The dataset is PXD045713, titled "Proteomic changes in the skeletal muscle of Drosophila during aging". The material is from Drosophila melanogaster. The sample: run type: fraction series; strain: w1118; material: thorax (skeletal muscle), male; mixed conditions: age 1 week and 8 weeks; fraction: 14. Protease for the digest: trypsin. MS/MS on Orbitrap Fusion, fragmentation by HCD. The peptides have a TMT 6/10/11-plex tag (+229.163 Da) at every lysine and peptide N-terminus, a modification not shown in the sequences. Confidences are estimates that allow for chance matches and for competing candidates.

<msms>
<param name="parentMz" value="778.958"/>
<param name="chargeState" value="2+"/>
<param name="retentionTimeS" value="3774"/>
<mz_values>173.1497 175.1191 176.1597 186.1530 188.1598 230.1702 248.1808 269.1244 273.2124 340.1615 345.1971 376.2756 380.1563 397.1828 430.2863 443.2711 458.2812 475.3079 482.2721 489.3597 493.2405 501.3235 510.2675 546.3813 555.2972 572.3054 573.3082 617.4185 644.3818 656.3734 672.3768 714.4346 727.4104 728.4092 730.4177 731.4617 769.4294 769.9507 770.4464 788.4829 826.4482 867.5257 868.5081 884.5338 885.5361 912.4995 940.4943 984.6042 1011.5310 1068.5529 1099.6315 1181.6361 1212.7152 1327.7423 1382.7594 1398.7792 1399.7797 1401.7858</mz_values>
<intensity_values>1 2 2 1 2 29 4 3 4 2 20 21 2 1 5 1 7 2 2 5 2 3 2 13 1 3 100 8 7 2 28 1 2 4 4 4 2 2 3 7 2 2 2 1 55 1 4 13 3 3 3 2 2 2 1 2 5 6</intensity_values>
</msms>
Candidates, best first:
1. DLDVPGNAGLK (confidence 99%)
Modified residues: only the fixed ones; Molecular formula: C63[13C]8H119N15[15N]2O21; Matched intensity: 86%; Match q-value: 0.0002; Source protein: carboxylesterase (alpha-Est1, Q9VIC3); Location: 180-190; Species: Drosophila melanogaster; Observed mass: 1555.901 Da
Peak labels: 230.1702 (whole tag), 269.1244 (internal-PGN), 340.1615 (internal-PGNA), 345.1971 (b1), 376.2756 (y1), 397.1828 (internal-PGNAG), 430.2863 (a2), 443.2711 (y7^2), 458.2812 (b2), 489.3597 (y2), 510.2675 (internal-PGNAGL), 546.3813 (y3), 555.2972 (b3-18), 573.3082 (b3), 617.4185 (y4), 644.3818 (a4), 672.3768 (b4), 714.4346 (y5-17), 731.4617 (y5), 769.4294 (b5), 769.9507 (precursor-18^2), 770.4464 (precursor-17^2), 788.4829 (y6), 826.4482 (b6), 868.5081 (y7-17), 885.5361 (y7), 912.4995 (a7), 940.4943 (b7), 984.6042 (y8), 1011.5310 (b8), 1068.5529 (b9), 1099.6315 (y9), 1181.6361 (b10), 1212.7152 (y10)